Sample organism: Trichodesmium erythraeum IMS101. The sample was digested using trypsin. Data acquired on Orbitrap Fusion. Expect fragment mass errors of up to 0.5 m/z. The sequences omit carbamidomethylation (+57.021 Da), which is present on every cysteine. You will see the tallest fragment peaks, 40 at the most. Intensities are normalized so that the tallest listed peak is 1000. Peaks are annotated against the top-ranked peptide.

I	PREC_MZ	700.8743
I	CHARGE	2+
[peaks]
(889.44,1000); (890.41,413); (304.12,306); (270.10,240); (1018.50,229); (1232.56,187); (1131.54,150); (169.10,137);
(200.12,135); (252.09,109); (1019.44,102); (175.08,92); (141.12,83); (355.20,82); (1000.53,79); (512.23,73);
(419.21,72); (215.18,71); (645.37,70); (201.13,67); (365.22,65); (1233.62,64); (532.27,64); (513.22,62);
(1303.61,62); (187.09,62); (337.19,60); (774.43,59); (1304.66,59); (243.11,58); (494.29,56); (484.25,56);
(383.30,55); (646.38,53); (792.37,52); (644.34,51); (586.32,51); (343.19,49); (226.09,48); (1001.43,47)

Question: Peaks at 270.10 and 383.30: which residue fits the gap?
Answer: A gap of 113.20 fits leucine or isoleucine (L/I), residue mass 113.08.

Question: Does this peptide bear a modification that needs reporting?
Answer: No, none to report.

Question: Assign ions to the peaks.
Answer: 141.12 a2, 169.10 b2, 175.08 y1, 252.09 b3-H2O, 270.10 b3, 304.12 y2, 355.20 a4, 365.22 b4-H2O, 383.30 b4, 419.21 y3, 484.25 a5, 494.29 b5-H2O, 512.23 b5, 532.27 y4, 645.37 y5, 774.43 y6-H2O, 792.37 y6, 889.44 y7, 890.41 y7 13C, 1000.53 y8-H2O, 1018.50 y8, 1019.44 y8 13C, 1131.54 y9, 1232.56 y10, 1233.62 y10 13C, 1303.61 y11, 1304.66 y11 13C

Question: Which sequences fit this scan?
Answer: PATLEPFLIDER
Conf.: firm, 99%
Other possibilities: -

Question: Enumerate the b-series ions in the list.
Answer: b2, b3, b4 and b5.